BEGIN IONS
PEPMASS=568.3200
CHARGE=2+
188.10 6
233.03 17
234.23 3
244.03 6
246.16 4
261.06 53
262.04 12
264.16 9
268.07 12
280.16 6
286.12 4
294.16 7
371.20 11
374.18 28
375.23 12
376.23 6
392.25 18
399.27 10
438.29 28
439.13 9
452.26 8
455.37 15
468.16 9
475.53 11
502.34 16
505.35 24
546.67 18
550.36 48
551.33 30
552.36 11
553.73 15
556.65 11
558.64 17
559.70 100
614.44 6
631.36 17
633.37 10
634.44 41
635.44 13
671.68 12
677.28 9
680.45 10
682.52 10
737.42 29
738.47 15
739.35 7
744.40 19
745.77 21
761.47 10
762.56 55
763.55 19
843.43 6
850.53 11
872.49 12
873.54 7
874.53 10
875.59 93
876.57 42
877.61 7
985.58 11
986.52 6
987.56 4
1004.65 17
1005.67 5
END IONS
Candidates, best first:
1. MELQEIQLK(+4.03) | 80%
2. MEIQEIQLK(+4.03) | 20%
These differ only by I and L, which have the same mass.
Annotation, assuming the first: a2 233.03; y2-H2O 246.16; b2 261.06; y2 264.16; b3 374.18; y3 392.25; y7²⁺ 438.29; b4 502.34; y4 505.35; precursor-H2O²⁺ 559.70; b5 631.36; y5 634.44; y5 isotope 635.44; b6 744.40; y6 762.56; y6 isotope 763.55; b7 872.49; b7 isotope 873.54; y7 875.59; y7 isotope 876.57; b8 985.58; y8 1004.65; y8 isotope 1005.67

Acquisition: Source organism: Homo sapiens. The protease here was trypsin. The instrument used was LTQ Orbitrap Elite. The fragment scans are low resolution (about ±0.5 m/z).